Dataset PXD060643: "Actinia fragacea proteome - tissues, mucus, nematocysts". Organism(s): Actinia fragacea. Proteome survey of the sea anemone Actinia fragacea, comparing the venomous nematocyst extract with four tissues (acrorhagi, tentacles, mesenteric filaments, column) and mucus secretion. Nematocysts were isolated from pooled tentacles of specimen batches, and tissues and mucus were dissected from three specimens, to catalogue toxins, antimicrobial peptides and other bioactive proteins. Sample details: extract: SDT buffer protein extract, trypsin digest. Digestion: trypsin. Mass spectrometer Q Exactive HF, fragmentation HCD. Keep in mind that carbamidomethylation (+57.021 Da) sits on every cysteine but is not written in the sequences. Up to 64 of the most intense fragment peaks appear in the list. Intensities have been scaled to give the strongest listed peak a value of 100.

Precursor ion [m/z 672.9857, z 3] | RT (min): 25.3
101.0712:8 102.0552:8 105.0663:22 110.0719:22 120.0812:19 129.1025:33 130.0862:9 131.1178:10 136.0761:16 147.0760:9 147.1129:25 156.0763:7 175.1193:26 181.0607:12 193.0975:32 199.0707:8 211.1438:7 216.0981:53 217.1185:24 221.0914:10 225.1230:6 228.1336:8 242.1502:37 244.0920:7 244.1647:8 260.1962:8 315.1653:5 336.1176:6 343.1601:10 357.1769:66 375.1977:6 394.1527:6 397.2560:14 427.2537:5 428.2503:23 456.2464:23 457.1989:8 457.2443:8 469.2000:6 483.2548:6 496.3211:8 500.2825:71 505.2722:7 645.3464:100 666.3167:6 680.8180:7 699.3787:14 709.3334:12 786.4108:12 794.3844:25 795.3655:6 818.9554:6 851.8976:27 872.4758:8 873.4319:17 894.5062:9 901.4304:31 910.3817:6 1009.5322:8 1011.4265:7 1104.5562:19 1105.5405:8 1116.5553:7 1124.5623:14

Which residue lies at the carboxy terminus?
The residue is arginine (R).

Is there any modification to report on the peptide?
The answer is no.

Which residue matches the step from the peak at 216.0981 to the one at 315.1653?
It works out to 99.0672, which fits valine (V) (residue mass 99.0684).

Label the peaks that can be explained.
175.1193 -> y1, 375.1977 -> y3, 699.3787 -> y6, 786.4108 -> y7, 873.4319 -> y8, 1116.5553 -> y10, 680.8180 -> y12++, 709.3334 -> y13++, 794.3844 -> y15++, 851.8976 -> y16++, 901.4304 -> y17++, 216.0981 -> b2, 315.1653 -> b3, 457.2443 -> y4-NH3, 199.0707 -> b2-NH3, 469.2000 -> b5-H2O, 228.1336 -> int(GLG), 343.1601 -> int(QVD), 101.0712 -> imm Q, 102.0552 -> imm E

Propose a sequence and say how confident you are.
SQVDGLGDEDKSSPQVAER
Confidence: near certain

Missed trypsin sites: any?
1 left uncut: after K11.

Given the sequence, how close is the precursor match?
The deviation from the calculated m/z of 672.9871 is -2.1 ppm.

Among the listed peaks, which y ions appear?
y1, y3, y6, y7, y8, y10, y12, y13, y15, y16 and y17.